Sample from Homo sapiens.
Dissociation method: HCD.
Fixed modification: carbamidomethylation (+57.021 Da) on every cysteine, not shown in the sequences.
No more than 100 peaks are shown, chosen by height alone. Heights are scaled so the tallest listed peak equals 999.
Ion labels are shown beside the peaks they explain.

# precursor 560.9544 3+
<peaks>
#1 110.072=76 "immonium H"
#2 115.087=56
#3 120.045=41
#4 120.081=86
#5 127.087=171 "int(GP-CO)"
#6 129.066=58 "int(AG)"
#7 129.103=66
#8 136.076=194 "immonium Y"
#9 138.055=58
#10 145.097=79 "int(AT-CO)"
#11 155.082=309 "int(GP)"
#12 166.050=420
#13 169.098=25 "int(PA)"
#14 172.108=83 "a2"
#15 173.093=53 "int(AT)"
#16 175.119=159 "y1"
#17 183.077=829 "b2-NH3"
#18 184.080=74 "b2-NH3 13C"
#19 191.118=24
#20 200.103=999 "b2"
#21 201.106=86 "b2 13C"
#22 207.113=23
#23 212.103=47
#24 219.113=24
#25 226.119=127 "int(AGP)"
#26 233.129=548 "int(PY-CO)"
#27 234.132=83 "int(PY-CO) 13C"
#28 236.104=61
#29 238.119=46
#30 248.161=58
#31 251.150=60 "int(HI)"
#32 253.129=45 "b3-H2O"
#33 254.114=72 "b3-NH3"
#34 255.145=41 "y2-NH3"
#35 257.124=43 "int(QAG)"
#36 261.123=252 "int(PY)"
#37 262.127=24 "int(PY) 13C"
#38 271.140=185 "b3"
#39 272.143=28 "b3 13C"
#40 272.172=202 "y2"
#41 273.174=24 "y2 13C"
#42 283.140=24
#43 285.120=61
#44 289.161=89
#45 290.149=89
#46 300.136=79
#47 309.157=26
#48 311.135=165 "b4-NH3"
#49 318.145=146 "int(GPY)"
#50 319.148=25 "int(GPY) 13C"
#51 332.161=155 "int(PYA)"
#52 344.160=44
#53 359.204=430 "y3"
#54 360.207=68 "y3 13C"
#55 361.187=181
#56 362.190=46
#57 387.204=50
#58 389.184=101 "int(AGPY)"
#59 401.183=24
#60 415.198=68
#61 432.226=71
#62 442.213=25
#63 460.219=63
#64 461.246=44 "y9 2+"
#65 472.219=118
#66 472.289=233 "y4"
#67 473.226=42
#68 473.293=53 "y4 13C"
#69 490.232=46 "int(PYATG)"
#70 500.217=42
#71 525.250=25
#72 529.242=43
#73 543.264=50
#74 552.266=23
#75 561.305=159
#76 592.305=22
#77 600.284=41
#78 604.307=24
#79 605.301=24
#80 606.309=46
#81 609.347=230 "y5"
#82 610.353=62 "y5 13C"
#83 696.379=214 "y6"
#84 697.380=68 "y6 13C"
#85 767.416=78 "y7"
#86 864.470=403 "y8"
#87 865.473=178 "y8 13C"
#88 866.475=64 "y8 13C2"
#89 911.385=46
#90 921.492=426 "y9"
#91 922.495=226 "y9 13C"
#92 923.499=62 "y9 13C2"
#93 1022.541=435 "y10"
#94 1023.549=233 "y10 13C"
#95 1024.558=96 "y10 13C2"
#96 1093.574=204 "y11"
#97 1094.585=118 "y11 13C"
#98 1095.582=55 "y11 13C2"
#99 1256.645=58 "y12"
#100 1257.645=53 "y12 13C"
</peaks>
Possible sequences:
1. AQAGPYATGPASHISPR | high, 99%
Precursor error: +2.0 ppm
Cleavages seen: 14 of 16
Protein: Calcium/calmodulin-dependent protein kinase kinase 1 (CAMKK1, Q8N5S9)
Protein positions: 86-102
Stretches of unproven order: A1-Q2, G4-P5